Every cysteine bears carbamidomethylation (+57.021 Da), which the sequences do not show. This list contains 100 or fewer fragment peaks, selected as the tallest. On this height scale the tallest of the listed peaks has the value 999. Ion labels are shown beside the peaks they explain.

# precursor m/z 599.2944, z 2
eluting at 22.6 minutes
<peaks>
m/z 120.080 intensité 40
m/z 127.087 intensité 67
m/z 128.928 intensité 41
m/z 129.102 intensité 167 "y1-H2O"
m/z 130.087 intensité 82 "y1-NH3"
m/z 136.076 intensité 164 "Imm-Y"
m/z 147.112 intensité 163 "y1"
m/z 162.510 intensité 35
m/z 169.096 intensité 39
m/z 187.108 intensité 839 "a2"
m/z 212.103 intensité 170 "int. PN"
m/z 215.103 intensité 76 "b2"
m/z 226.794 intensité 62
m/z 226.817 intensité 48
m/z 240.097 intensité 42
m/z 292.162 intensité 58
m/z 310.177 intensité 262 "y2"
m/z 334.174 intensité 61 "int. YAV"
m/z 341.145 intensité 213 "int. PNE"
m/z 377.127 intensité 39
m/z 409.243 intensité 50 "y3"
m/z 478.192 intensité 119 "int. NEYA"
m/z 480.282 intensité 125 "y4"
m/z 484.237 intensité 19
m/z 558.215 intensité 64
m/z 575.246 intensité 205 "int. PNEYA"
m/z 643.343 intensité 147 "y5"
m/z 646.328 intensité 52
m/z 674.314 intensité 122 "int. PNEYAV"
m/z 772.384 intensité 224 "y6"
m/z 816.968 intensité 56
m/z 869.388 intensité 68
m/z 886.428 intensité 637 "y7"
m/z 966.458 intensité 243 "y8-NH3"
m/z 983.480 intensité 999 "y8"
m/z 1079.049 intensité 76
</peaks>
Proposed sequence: DVPNEYAVYK, 99%
Modifications: none
Molecular formula: C55H80N12O18
Theoretical neutral mass: 1196.5714 Da
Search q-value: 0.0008
Order taken from the database: D1-V2

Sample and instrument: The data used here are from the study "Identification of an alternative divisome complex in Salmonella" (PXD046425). The sample was prepared from Salmonella enterica subsp. enterica serovar Typhimurium str. SL1344. Sample details: strain: SL1344; material: membrane protein pull-down; genotype: deletion of PBP3SAL; medium: LB pH 4.6; time: mid-exponential phase; extract: NP-40 solubilised membrane proteins. Protease used: trypsin. The measurements were made on Orbitrap Exploris 240.